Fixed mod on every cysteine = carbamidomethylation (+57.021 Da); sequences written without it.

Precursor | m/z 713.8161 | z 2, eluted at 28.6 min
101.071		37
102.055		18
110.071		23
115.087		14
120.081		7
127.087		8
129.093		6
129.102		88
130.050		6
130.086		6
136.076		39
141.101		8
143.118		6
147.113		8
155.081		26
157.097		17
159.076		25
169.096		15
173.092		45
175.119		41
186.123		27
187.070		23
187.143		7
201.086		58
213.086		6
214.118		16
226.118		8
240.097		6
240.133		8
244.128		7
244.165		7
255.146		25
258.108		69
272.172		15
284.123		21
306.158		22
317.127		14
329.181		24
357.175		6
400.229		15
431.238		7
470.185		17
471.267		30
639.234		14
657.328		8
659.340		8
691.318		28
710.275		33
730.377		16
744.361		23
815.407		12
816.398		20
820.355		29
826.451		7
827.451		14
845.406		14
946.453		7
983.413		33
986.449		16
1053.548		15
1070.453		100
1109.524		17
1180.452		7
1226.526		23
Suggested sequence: AEGVSYEQQEMR (confidence 99%)
Mods: none; Elemental formula: C58H91N17O23S; Theoretical neutral mass: 1425.6194 Da; Intensity explained: 45%; Bond coverage: 8 of 11; From protein: Uncharacterized protein (PANT1444_LOCUS19107, A0A7S0I0V0); Organism: Phaeocystis antarctica; Precursor neutral mass: 1425.618 Da
Fragment ions: 101.071 is Q immonium | 102.055 is E immonium | 136.076 is Y immonium | 173.092 is a2 | 175.119 is y1 | 201.086 is b2 | 226.118 is int(GVS-H2O) | 240.097 is b3-H2O | 244.128 is int(GVS) | 258.108 is b3 | 306.158 is y2 | 329.181 is a4 | 357.175 is b4 | 691.318 is y5 | 820.355 is y6 | 983.413 is y7 | 1070.453 is y8 | 1226.526 is y10

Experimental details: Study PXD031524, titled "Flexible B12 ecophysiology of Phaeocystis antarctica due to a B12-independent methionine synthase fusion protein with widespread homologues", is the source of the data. Species: Phaeocystis antarctica. The protease here was trypsin. Spectra from Q Exactive.